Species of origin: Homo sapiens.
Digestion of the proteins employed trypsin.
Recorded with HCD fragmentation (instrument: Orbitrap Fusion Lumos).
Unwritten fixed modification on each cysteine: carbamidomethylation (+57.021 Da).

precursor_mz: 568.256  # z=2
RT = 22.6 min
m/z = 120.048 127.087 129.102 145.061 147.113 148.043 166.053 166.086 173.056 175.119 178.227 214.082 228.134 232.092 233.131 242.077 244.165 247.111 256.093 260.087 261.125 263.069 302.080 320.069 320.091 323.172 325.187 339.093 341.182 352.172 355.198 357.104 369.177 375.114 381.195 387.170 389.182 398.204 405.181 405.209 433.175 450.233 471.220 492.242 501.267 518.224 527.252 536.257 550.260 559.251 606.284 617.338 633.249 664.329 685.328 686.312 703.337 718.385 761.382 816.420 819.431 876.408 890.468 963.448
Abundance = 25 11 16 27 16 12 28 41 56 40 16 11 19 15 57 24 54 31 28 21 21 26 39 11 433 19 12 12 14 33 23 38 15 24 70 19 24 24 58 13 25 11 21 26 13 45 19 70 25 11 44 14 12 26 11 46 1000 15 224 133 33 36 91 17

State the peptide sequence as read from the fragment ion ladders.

The neutral mass calculated from the precursor m/z 568.256 and charge 2+ is 1134.497 Da.

The y series is read from the C-terminus and starts from water plus a proton (19.018):
y1 175.119: +156.101 = R
y3 405.209: +230.090 = a gap consistent with E + T, or M + V
y4 492.242: +87.033 = S
y5 606.284: +114.042 = N
y6 703.337: +97.053 = P
y7 816.420: +113.083 = L/I
y8 963.448: +147.028 = M(+15.99)
Difference between MH+ and the last y ion: 172.06 = a gap consistent with D + G

b ladder from the N-terminus, baseline proton = 1.007:
b2 173.056: +172.049 = a gap consistent with D + G
b3 320.091: +147.035 = M(+15.99)
b4 433.175: +113.084 = L/I

These steps get as far as [172.049 Da]M[Oxidation]LPNS[230.090 Da]R, leaving the gaps open. L is written for L/I.

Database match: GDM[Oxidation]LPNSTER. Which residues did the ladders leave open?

172.049: GD, 172.048 by calculation
230.090: TE, 230.090 by calculation
Peptide mass: 1134.498 Da (calculated).

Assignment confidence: very high, 99%
Labelled peaks: y6 703.337, b3 320.091, y7 816.420, p-CH4SO++ 536.257, a4 405.181, int M[Oxidation]L-CO 233.131, b2 173.056, y6-NH3 686.312, y5 606.284, y1 175.119, b3-H2O 302.080, y6++ 352.172, b3-CH4SO 256.093, a2 145.061, int DM[Oxidation] 263.069, y4 492.242, b4 433.175, int M[Oxidation]L 261.125, y8 963.448, b4-CH4SO 369.177, y3 405.209, int LPN 325.187, y6-H2O 685.328, p-H2O++ 559.251